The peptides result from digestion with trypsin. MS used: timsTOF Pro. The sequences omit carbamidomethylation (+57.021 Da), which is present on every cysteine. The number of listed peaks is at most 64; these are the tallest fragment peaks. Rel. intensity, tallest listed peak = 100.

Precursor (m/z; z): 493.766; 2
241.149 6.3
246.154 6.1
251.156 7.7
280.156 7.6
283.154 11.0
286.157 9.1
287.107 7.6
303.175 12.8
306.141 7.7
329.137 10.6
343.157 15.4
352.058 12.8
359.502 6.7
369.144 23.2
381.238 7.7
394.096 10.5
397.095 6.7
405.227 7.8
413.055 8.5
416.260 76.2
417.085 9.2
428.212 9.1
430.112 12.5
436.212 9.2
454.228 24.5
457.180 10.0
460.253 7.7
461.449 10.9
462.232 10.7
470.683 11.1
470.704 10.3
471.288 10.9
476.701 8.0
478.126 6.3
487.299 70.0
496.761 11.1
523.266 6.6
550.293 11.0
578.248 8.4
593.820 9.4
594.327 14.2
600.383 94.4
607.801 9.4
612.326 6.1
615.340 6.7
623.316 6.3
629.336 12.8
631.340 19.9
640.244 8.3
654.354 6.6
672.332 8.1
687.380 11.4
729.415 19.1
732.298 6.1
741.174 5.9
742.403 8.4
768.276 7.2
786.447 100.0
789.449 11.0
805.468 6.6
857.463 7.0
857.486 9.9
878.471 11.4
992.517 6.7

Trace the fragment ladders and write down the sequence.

Taking the precursor at m/z 493.766 with its charge of 2+, we get a neutral mass of 985.517 Da.

Stepping through the y ions from the C-terminus, beginning from water plus a proton (19.018):
y2 246.154: +227.136 = a gap, perhaps A + R, or L/I + N, or Q + V
y3 303.175: +57.021 = G
y4 416.260: +113.085 = L/I
y5 487.299: +71.039 = A
y6 600.383: +113.084 = L/I
y7 729.415: +129.032 = E
y8 786.447: +57.032 = G
y9 857.486: +71.039 = A
The whole peptide (MH+) lies 129.04 above the last y ion, matching E

The steps fix EAGELALG{227.136}, where a mass stands for residues that they leave open. Leu and Ile weigh the same, so both are written L.

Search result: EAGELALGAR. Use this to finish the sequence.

Gap 227.136 -> AR (227.138)
Its calculated mass is 985.519 Da, and the precursor gives 985.517.

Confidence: almost certain, 99%
Fragment ions: y2+ at 246.154, y3+ at 303.175, b4-H2O+ at 369.144, y4+ at 416.260, y5+ at 487.299, y6+ at 600.383, y7+ at 729.415, y8+ at 786.447, y9+ at 857.486